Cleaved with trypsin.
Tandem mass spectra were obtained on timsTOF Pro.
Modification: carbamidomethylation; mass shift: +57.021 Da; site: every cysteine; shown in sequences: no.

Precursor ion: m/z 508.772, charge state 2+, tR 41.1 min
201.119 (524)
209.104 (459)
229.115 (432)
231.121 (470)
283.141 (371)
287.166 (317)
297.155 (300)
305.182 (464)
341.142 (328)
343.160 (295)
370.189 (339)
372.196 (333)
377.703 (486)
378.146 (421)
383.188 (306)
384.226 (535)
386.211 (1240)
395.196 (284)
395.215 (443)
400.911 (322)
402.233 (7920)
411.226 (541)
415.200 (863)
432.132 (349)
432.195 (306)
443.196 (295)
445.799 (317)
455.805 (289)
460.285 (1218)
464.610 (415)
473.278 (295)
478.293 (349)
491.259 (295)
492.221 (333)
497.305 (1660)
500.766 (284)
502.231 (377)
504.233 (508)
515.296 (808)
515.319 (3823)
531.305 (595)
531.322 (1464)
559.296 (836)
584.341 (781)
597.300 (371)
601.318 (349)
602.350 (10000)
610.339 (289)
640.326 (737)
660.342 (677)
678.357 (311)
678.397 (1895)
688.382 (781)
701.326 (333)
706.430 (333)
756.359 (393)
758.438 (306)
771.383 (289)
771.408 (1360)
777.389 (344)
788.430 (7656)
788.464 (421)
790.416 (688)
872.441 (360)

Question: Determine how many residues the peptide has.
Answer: Its length is 9 residues.

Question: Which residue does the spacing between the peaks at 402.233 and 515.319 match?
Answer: The step is 113.086; leucine or isoleucine (L/I) has residue mass 113.084 and matches it.

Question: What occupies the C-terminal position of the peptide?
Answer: Lysine [K].

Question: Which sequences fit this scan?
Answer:
- DLWSLPTGK - near certain, 99%

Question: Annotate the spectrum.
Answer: 602.350: y6 | 402.233: y4 | 788.430: y7 | 515.319: y5 | 497.305: y5-H2O | 771.408: y7-NH3 | 386.211: y7-NH3²⁺ | 415.200: b3 | 584.341: y6-H2O | 384.226: y4-H2O | 305.182: y3 | 229.115: b2 | 502.231: b4 | 597.300: b5-H2O